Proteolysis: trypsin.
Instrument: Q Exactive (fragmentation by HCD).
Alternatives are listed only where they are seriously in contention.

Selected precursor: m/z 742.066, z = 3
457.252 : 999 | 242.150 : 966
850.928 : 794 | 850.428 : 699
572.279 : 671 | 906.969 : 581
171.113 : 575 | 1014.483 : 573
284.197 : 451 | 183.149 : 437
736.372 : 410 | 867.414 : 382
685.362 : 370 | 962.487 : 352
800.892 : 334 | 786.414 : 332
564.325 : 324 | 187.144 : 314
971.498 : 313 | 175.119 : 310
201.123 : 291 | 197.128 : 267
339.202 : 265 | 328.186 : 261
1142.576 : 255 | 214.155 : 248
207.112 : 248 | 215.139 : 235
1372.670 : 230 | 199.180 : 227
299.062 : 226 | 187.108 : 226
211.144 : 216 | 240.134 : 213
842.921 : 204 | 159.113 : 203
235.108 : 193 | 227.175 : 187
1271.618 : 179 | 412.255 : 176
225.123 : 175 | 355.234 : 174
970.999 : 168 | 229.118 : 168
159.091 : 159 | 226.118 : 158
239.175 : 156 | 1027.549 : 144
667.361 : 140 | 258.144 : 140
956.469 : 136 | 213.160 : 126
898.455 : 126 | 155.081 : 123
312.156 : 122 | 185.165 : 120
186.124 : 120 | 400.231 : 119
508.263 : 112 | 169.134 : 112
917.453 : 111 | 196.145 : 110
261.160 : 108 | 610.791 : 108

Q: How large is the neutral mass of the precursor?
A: 2223.176 Da, where the mass equals 3 times (m/z − 1.00728).

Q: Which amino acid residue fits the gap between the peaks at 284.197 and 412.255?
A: A gap of 128.058 fits glutamine (Q), residue mass 128.059.

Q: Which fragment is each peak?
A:
y4 564.325
y6 736.372
y7 867.414
y8 1014.483
y9 1142.576
y10 1271.618
y11 1372.670
y13^2 800.892
y14^2 850.428
y15^2 906.969
y16^2 970.999
y17^2 1027.549
y17^3 685.362
b2 171.113
b3 284.197
b4 412.255
y15-NH3^2 898.455
y16-NH3^2 962.487
int IVD 328.186
int LLQ 355.234
y14^2+i 850.928
y16^2+i 971.498

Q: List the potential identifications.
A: GLLQIVDLTEKFMGDNFRK
P(correct): 99%